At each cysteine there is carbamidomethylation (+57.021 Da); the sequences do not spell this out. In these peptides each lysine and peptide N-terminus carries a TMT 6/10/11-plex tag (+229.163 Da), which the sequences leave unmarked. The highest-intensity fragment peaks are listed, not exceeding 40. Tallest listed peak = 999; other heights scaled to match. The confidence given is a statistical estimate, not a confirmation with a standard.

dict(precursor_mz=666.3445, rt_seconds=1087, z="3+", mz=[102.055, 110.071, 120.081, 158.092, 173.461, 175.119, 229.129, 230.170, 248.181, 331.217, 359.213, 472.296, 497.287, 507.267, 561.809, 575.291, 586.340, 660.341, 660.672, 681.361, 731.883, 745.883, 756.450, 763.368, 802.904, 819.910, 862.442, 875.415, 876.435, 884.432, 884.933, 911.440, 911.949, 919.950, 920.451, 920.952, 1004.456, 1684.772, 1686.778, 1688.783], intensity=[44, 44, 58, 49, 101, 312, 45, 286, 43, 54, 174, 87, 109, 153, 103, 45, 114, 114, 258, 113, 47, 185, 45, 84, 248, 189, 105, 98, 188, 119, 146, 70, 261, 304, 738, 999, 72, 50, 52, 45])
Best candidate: ELNCEEKENFAR
Assignment confidence: 99%
Not ruled out: none
Modified residues: only the fixed ones
Elemental formula: C79[13C]8H139N21[15N]2O28S
Theoretical neutral mass: 1996.0090 Da
Cleavages seen: 10 of 11
Organism: Homo sapiens
Residues the ladder does not order: C4-E5
Peaks accounted for: 102.055 [Imm-E] | 120.081 [Imm-F] | 158.092 [y1-NH3] | 175.119 [y1] | 229.129 [y2-NH3] | 230.170 [tag ion] | 331.217 [a1] | 359.213 [b1] | 472.296 [b2] | 497.287 [y6++] | 507.267 [y4] | 561.809 [y7++] | 586.340 [b3] | 660.341 [p-H2O+++] | 660.672 [p-NH3+++] | 681.361 [b7++] | 745.883 [b8++] | 763.368 [y10++] | 802.904 [b9++] | 819.910 [y11++] | 875.415 [b5] | 876.435 [b10++] | 911.949 [b11++] | 1004.456 [b6]

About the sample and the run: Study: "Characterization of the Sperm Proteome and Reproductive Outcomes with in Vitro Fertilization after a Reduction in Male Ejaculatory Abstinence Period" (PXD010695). Organism: Homo sapiens. Recorded for this sample: material: sperm from semen; clinical group: normal. For digestion, trypsin was used. Spectra from Orbitrap Fusion, fragmentation method HCD.